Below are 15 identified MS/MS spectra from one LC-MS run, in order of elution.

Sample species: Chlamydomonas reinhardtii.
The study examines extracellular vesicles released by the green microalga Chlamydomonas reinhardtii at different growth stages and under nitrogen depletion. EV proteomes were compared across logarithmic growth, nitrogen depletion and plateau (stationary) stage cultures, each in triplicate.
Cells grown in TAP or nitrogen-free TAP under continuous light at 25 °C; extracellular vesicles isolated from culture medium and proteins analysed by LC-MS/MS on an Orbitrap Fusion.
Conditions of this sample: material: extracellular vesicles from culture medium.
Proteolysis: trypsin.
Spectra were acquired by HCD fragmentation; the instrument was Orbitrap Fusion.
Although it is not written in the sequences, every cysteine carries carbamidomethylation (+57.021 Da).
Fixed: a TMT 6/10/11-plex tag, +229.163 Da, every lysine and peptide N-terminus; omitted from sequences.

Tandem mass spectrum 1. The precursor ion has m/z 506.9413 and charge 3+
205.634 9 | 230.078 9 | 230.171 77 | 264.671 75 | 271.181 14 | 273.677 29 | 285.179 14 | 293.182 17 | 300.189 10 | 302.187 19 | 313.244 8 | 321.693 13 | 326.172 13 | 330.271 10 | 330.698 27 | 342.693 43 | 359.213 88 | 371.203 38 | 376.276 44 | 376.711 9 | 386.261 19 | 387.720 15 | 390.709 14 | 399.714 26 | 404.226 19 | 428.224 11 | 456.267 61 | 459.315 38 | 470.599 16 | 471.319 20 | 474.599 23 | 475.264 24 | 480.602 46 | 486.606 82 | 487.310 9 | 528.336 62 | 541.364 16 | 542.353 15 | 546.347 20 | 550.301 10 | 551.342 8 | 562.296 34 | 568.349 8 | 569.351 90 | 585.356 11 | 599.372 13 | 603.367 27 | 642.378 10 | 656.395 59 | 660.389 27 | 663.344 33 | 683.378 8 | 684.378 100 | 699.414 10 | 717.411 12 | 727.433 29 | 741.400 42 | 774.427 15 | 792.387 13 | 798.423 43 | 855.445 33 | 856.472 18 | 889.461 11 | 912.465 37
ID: VAAAGGAETSAAASR [firm]
Mass error: +1.3 ppm
Taxon: Chlamydomonas reinhardtii
Marked peaks:
ion	m/z
intact tag	230.17
b6	656.40
y6	562.30
y7	663.34
b7	727.43
y5	475.26
b3	471.32
y4	404.23
b8	856.47
b4	542.35
b5	599.37
y8	792.39

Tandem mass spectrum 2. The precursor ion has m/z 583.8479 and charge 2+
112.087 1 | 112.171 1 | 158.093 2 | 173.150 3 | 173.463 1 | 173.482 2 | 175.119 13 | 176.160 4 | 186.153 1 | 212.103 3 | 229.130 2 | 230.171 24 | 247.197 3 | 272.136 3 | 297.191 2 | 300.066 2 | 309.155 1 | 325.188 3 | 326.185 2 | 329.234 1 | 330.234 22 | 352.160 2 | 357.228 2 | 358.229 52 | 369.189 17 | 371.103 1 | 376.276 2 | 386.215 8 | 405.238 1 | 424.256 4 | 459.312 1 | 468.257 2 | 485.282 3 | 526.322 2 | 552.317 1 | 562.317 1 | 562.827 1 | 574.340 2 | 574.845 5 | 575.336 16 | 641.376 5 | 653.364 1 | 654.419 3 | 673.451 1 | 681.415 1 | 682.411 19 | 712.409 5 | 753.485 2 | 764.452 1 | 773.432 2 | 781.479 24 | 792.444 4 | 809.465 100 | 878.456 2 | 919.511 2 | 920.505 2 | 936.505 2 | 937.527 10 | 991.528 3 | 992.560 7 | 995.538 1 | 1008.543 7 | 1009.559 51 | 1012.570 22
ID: QPAGVVPNR [firm]
Mass error: +3.6 ppm
Marked peaks:
ion	m/z
y8	809.47
b1	358.23
b6	781.48
intact tag	230.17
a1	330.23
b5	682.41
y3-NH3	369.19
prec-NH3++	575.34
y1	175.12
y3	386.22
y6	641.38
y7	712.41
prec-H2O++	574.85
internal PAGVV	424.26
y8-NH3	792.44
internal PAGV	325.19
a5	654.42
y2-NH3	272.14
internal PN	212.10
y4	485.28
a6	753.49
b3	526.32
y1-NH3	158.09
y4-NH3	468.26
immonium R-NH3	112.09
b6-NH3	764.45
y8++	405.24

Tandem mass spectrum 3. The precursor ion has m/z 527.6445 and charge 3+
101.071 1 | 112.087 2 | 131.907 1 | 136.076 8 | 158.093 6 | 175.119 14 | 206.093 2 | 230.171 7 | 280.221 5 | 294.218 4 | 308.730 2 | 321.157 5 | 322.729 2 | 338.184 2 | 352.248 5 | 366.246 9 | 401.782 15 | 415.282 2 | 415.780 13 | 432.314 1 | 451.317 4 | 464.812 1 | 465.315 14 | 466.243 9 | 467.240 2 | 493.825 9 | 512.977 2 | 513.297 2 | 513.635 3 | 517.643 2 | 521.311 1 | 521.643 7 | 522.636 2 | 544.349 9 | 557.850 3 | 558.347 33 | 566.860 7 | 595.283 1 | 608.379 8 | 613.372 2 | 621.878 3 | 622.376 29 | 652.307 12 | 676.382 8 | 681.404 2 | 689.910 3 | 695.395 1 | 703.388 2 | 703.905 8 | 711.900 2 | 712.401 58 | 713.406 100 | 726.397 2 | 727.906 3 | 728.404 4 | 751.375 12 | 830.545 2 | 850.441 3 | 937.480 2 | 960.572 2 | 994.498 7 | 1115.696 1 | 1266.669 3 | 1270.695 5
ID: KGSVVGEQYR [firm]
Mass error: +1.8 ppm
Taxon: Chlamydomonas reinhardtii
Marked peaks:
ion	m/z
b7++	558.35
b8++	622.38
y1	175.12
b5++	465.32
b4++	415.78
y6	751.38
y5	652.31
b3++	366.25
y3	466.24
b6++	493.83
immonium Y	136.08
b9++	703.91
prec-H2O+++	521.64
intact tag	230.17
y9	994.50
y1-NH3	158.09
y2-NH3	321.16
b1++	294.22
y7	850.44
y8	937.48
b8-H2O++	613.37
b2++	322.73
b4	830.55
immonium R-NH3	112.09
y2	338.18
b7	1115.70
b9-NH3++	695.40
y4	595.28
immonium Q	101.07

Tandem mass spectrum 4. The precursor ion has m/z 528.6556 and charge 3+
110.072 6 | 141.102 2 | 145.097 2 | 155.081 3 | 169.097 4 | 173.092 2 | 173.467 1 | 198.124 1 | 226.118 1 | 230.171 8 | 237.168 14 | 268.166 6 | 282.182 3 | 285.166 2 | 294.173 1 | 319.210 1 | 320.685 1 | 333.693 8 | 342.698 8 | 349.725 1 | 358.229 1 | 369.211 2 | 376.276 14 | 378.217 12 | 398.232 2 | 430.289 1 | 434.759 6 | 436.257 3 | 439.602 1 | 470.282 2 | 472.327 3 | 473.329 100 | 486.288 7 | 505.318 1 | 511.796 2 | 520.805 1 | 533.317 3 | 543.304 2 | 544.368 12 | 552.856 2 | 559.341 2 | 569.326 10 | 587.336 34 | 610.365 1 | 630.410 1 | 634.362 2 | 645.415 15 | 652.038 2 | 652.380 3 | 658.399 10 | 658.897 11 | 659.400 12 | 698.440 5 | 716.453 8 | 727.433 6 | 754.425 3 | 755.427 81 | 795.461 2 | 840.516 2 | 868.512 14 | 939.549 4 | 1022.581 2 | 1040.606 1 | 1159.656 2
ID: QGATPALATAPK [firm]
Mass error: +0.1 ppm
Taxon: Chlamydomonas reinhardtii
Marked peaks:
ion	m/z
y2	473.33
b6	755.43
b4	587.34
y4	645.42
y2++	237.17
b7	868.51
y1	376.28
y3	544.37
b4-H2O	569.33
y5	716.45
intact tag	230.17
b3	486.29
a6	727.43
y5-H2O	698.44
internal PA	169.10
b8	939.55
internal AT-H2O	155.08
internal PAL	282.18
a7	840.52
internal AT	173.09
a4	559.34
internal AT-CO	145.10
b9-H2O	1022.58
internal PA-CO	141.10
b1	358.23
y5-H2O++	349.73

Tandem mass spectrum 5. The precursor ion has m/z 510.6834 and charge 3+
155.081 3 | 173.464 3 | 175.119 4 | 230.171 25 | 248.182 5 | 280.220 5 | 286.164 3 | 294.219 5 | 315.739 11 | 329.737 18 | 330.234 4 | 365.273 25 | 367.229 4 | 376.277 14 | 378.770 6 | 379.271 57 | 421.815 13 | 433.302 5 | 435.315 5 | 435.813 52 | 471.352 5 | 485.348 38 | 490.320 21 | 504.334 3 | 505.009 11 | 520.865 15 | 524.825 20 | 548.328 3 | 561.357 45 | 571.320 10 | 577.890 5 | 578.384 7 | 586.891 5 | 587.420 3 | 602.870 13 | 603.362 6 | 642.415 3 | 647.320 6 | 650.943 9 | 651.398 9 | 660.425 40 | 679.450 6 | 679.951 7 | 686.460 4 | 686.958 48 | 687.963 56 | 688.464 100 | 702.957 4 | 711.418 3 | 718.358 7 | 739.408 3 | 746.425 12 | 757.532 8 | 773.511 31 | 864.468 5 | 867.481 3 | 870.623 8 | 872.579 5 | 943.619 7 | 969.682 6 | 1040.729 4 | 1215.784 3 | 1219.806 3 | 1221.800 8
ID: KAVIVANK [firm]
Mass error: +0.7 ppm
Taxon: Chlamydomonas reinhardtii
Marked peaks:
ion	m/z
b3++	379.27
b4++	435.81
y3	561.36
y4	660.43
b5++	485.35
y5	773.51
intact tag	230.17
y2	490.32
b2++	329.74
b6++	520.87
y1	376.28
prec-NH3+++	505.01
b4	870.62
b3	757.53
y7	943.62
b5	969.68
b1++	294.22
b7++	577.89
y6	872.58
b6	1040.73
y4-H2O	642.42

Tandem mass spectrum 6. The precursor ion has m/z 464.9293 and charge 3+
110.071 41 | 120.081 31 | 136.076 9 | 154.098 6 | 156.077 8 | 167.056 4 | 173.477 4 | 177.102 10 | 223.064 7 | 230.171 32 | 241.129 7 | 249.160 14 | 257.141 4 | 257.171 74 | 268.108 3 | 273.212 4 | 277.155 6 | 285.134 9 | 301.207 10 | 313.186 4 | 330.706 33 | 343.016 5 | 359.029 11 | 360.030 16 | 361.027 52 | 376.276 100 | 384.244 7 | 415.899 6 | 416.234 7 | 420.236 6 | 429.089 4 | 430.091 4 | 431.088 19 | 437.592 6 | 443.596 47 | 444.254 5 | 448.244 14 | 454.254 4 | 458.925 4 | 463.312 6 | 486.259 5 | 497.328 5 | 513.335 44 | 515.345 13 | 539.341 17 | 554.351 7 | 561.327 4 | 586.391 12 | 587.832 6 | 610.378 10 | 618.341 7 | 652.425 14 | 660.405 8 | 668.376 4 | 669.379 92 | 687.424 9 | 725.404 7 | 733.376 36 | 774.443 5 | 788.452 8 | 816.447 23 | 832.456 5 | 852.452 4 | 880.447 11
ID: AM(+15.99)LGDFHK [firm]
Mass error: +1.7 ppm
Taxon: Chlamydomonas reinhardtii
Marked peaks:
ion	m/z
y1	376.28
b5-CH4SO	669.38
y2++	257.17
prec-CH4SO+++	443.60
y2	513.34
immonium H	110.07
b5	733.38
y3++	330.71
intact tag	230.17
immonium F	120.08
b6-CH4SO	816.45
b2	448.24
b6	880.45
b1	301.21
internal FH	285.13
y3	660.41
b4-CH4SO	554.35
b2-CH4SO	384.24
b3-CH4SO	497.33
y5	832.46
internal FH-CO	257.14
prec-H2O+++	458.93
a1	273.21
a6	852.45
b3	561.33

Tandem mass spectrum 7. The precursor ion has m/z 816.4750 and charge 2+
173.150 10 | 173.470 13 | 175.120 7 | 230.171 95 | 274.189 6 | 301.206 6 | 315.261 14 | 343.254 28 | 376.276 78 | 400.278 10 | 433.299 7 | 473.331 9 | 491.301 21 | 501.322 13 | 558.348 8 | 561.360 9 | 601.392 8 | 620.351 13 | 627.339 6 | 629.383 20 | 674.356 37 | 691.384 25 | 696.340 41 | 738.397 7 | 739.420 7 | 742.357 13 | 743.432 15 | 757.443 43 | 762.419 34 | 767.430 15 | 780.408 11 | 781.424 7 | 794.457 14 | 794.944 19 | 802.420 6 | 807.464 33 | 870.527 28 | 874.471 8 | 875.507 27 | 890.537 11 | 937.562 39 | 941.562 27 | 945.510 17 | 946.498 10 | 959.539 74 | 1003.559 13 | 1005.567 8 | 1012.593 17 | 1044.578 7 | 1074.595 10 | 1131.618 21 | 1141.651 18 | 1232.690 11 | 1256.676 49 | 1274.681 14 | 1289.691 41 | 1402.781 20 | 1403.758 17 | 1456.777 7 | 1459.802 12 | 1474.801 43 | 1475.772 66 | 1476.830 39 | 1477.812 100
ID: LGTGAQLAAEDK [firm]
Mass error: +3.6 ppm
Taxon: Chlamydomonas reinhardtii
Marked peaks:
ion	m/z
intact tag	230.17
y1	376.28
b11	1256.68
b6	757.44
y11	1289.69
y4-NH3	674.36
y5	762.42
prec-H2O++	807.46
b1	343.25
b7	870.53
y6	875.51
b8	941.56
y4	691.38
y9	1131.62
y2	491.30
b5	629.38
b10	1141.65
b9	1012.59
a1	315.26
b3	501.32
y3	620.35
y7	1003.56
y10	1232.69
y8	1074.60
b2	400.28
a3	473.33
b4	558.35
a5	601.39
b6-H2O	739.42

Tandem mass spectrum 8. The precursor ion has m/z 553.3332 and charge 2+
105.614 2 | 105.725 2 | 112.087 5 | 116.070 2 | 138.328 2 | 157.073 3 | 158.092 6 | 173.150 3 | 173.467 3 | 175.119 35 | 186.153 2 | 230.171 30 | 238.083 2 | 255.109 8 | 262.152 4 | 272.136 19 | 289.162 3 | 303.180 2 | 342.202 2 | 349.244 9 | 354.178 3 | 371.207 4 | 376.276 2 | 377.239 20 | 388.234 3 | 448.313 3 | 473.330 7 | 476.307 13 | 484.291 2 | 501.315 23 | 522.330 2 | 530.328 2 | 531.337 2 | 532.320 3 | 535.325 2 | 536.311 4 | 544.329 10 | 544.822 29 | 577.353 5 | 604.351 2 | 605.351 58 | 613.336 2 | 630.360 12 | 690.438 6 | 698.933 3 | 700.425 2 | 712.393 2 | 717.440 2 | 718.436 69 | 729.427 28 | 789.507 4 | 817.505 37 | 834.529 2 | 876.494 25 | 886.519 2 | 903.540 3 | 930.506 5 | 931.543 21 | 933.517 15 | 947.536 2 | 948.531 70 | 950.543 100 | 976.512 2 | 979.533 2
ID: FVELVNR [firm]
Mass error: +2.2 ppm
Taxon: Chlamydomonas reinhardtii
Marked peaks:
ion	m/z
b4	718.44
b3	605.35
b5	817.51
y1	175.12
intact tag	230.17
prec-NH3++	544.82
y6	729.43
y4	501.32
b6	931.54
b1	377.24
y2-NH3	272.14
b2	476.31
y5	630.36
prec-H2O++	544.33
a1	349.24
y1-NH3	158.09
a4	690.44
a3	577.35
immonium R-NH3	112.09
y3-NH3	371.21
a5	789.51
y2	289.16
y3	388.23
a2	448.31
y4-NH3	484.29
b4-H2O	700.43
internal VEL	342.20
y5-NH3	613.34

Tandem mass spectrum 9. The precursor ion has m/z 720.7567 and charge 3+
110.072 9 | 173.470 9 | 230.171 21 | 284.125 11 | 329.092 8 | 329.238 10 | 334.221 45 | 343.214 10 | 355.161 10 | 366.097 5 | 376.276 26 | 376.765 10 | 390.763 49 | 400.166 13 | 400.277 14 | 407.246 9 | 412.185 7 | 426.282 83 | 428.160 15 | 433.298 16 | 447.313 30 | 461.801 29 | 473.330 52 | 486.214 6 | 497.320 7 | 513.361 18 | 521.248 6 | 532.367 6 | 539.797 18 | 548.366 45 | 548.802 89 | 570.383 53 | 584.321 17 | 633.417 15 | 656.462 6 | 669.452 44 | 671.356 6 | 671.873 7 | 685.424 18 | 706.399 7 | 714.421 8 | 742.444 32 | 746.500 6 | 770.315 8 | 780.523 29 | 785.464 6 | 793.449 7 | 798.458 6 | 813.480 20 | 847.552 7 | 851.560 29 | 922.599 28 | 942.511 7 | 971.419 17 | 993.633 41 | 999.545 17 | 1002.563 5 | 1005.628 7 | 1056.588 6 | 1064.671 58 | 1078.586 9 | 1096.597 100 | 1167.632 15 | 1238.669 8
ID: VALGPLAAAAPGEAGHTAK [firm]
Mass error: +0.7 ppm
Taxon: Chlamydomonas reinhardtii
Marked peaks:
ion	m/z
y9	1096.60
y9++	548.80
b10	1064.67
b4	570.38
y3	548.37
b9	993.63
y5	742.44
y2	447.31
b7	851.56
b6	780.52
b8	922.60
y1	376.28
intact tag	230.17
y6	813.48
y9-H2O++	539.80
b3	513.36
y4	685.42
y8	999.55
y10++	584.32
y10	1167.63
b2	400.28
internal PGE	284.13
b1	329.24
y4++	343.21
internal APGE	355.16
immonium H	110.07
y9-H2O	1078.59
y6++	407.25
y11	1238.67
internal PGEAG	412.19

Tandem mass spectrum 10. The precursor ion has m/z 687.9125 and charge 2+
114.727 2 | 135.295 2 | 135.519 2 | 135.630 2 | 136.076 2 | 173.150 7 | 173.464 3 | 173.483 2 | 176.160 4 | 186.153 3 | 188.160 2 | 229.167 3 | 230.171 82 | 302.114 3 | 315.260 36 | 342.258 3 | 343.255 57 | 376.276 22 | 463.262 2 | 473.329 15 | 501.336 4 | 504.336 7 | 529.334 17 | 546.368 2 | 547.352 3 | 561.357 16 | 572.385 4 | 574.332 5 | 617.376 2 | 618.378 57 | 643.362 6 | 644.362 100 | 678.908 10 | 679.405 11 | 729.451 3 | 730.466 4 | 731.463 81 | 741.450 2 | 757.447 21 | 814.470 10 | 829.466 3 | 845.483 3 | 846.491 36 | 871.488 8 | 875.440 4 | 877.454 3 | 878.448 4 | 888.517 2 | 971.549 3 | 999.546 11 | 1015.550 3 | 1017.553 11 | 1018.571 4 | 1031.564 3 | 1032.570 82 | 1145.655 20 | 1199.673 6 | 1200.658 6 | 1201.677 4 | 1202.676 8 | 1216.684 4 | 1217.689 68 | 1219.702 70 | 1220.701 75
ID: IWDIGGQK [firm]
Mass error: +2.3 ppm
Marked peaks:
ion	m/z
b3	644.36
intact tag	230.17
y7	1032.57
y5	731.46
b1	343.26
y4	618.38
a1	315.26
y6	846.49
y1	376.28
b4	757.45
b2	529.33
y3	561.36
b7	999.55
prec-NH3++	679.41
prec-H2O++	678.91
b5	814.47
b6	871.49
y2	504.34
a2	501.34
a4	729.45
y7-NH3	1015.55
internal WD	302.11
y6-NH3	829.47
a7	971.55

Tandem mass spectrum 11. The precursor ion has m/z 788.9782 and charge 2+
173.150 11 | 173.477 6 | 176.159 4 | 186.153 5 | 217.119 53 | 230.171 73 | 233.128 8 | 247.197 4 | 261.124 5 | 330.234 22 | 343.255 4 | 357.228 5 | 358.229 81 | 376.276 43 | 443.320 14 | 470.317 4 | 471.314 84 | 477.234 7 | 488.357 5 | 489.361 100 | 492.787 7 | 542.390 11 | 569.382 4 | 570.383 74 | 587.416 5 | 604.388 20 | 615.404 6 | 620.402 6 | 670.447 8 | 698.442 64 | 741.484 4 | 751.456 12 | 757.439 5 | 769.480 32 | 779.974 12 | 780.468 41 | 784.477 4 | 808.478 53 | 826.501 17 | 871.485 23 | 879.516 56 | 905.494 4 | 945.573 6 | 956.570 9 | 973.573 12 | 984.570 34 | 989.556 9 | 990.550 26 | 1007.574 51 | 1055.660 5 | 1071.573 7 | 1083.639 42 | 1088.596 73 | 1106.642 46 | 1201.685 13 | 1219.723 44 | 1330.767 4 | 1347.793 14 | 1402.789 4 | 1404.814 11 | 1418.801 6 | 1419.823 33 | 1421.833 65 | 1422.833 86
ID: QLVQAGFDLK [firm]
Mass error: +1.8 ppm
Marked peaks:
ion	m/z
y2	489.36
b2	471.31
b1	358.23
b3	570.38
b8	1088.60
intact tag	230.17
b4	698.44
y6	879.52
y5	808.48
y7	1007.57
y8	1106.64
y9	1219.72
y1	376.28
prec-NH3++	780.47
b5	769.48
y7-NH3	990.55
a1	330.23
y3	604.39
b6	826.50
a2	443.32
b9	1201.69
b7	973.57
prec-H2O++	779.97
y4	751.46
a3	542.39
y7-H2O	989.56
a4	670.45
b8-NH3	1071.57
a7	945.57
a5	741.48

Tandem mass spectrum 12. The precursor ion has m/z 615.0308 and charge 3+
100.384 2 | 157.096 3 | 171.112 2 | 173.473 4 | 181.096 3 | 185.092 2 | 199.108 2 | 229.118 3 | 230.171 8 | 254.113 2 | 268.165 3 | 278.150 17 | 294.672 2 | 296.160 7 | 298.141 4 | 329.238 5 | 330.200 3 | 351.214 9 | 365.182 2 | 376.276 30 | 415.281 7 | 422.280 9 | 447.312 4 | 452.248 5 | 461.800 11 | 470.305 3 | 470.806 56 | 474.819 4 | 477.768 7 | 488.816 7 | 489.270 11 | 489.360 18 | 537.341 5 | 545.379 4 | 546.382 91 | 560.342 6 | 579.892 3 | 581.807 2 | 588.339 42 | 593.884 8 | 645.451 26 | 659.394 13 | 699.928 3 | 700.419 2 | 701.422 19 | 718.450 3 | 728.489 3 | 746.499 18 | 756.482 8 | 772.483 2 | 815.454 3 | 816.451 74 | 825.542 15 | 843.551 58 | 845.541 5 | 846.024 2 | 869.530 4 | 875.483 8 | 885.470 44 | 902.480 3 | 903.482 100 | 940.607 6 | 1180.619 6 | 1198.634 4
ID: VCVLDSPPTVGLK [firm]
Mass error: +0.8 ppm
Marked peaks:
ion	m/z
b6	903.48
y3	546.38
b5	816.45
y6	843.55
y7++	470.81
b6-H2O	885.47
b3	588.34
y1	376.28
y4	645.45
b4	701.42
y5	746.50
y2	489.36
internal PPT-H2O	278.15
y6-H2O	825.54
b2	489.27
y7-H2O++	461.80
y6++	422.28
a6	875.48
intact tag	230.17
internal PPT	296.16
b9-H2O	1180.62
a3	560.34
y7	940.61
internal PPTVG	452.25
b1	329.24
b9	1198.63
y5-H2O	728.49
internal PT-H2O	181.10
internal VG	157.10
internal LD	229.12
internal SP	185.09
internal GL	171.11
internal PT	199.11

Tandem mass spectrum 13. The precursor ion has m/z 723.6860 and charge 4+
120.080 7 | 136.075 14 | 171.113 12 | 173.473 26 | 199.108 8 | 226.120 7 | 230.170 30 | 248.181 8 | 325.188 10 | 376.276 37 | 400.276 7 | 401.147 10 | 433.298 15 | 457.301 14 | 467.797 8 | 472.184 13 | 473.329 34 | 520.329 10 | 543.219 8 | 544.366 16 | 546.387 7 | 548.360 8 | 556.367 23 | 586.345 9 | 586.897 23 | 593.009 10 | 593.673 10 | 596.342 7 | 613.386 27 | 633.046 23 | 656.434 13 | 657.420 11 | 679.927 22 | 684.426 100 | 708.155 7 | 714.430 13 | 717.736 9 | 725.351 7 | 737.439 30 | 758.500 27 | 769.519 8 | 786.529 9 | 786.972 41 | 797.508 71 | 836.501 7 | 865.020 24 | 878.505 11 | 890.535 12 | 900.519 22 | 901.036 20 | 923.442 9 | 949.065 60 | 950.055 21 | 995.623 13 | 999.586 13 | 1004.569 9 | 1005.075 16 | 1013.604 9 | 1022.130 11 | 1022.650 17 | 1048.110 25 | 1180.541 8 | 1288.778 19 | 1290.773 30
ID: AGVVGAIPTPAGVVDADGKPLTAK [firm]
Mass error: +1.7 ppm
Taxon: Chlamydomonas reinhardtii
Marked peaks:
ion	m/z
b6	684.43
b7	797.51
y15++	949.07
y11++	786.97
y1	376.28
y10++	737.44
intact tag	230.17
y5	758.50
b5	613.39
y17++	1048.11
y13++	865.02
y7++	586.90
b4	556.37
y15+++	633.05
y9++	679.93
b3	457.30
a6	656.43
y16++	999.59
b9	995.62
internal PT-CO	171.11
internal PAGV	325.19
internal PT	199.11
a7	769.52
y3	548.36
y12++	836.50
internal PAG	226.12

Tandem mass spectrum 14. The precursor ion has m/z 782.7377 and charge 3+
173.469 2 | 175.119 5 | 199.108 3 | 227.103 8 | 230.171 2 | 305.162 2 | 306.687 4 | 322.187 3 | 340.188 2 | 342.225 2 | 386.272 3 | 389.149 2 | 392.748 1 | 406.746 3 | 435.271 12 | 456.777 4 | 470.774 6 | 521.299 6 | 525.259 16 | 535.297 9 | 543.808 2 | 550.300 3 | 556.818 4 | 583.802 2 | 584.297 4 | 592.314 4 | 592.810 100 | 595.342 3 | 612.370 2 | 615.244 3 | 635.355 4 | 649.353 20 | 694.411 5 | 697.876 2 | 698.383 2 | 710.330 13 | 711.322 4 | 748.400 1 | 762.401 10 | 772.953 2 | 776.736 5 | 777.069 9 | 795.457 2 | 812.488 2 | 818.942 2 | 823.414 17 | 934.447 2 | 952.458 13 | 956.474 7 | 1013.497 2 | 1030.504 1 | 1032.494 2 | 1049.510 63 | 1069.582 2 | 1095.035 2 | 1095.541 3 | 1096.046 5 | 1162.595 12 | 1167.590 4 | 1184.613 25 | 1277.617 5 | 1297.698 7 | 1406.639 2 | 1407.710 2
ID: RPEVTQEDLPEICDIFR [firm]
Mass error: +1.0 ppm
Taxon: Chlamydomonas reinhardtii
Marked peaks:
ion	m/z
b8++	592.81
y8	1049.51
b8	1184.61
b9++	649.35
y6	823.41
y8++	525.26
y7	952.46
y5	710.33
y3	435.27
y9	1162.60
b11++	762.40
prec-NH3+++	777.07
b7++	535.30
internal PE	227.10
b14++	956.47
b9	1297.70
b6++	470.77
y10	1277.62
y1	175.12
b4-NH3	694.41
prec-H2O+++	776.74
b8-NH3++	584.30
b3++	306.69
b8-NH3	1167.59
internal PE-CO	199.11
y4	550.30
internal PEICD	615.24
b1	386.27
b5++	406.75
b3-NH3	595.34
y2	322.19
y7-H2O	934.45
b5-NH3	795.46
internal LPE	340.19
b8-H2O++	583.80
b7	1069.58
y2-NH3	305.16
b5	812.49
b10++ 13C	698.38
b12++	818.94
b10++	697.88
b3	612.37
internal ICD	389.15
intact tag	230.17

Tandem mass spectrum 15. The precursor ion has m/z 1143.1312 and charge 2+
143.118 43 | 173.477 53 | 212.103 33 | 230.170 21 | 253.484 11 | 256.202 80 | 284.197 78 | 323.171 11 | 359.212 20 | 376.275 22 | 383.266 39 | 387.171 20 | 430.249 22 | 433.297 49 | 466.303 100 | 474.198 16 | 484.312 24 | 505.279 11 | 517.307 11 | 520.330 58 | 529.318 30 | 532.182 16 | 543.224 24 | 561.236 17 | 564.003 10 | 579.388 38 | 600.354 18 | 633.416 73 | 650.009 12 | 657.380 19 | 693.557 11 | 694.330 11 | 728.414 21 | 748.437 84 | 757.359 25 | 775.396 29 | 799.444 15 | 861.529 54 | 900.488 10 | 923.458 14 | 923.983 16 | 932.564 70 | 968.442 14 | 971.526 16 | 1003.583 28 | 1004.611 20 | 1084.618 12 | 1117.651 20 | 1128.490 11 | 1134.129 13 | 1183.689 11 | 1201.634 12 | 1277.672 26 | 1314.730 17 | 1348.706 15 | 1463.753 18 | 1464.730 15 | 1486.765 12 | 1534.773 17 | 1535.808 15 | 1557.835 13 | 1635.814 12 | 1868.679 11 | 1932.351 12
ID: EAVAGAATALVVLDEEGTALR [firm]
Mass error: +0.1 ppm
Taxon: Chlamydomonas reinhardtii
Marked peaks:
ion	m/z
b3	529.32
y7	775.40
b2	430.25
b6	728.41
intact tag	230.17
b1	359.21
b5	657.38
b4	600.35
y12	1314.73
b9	971.53
b7	799.44
prec-H2O++	1134.13
y15	1557.84
b10	1084.62
y11	1201.63
b11	1183.69
y5	517.31
b8	900.49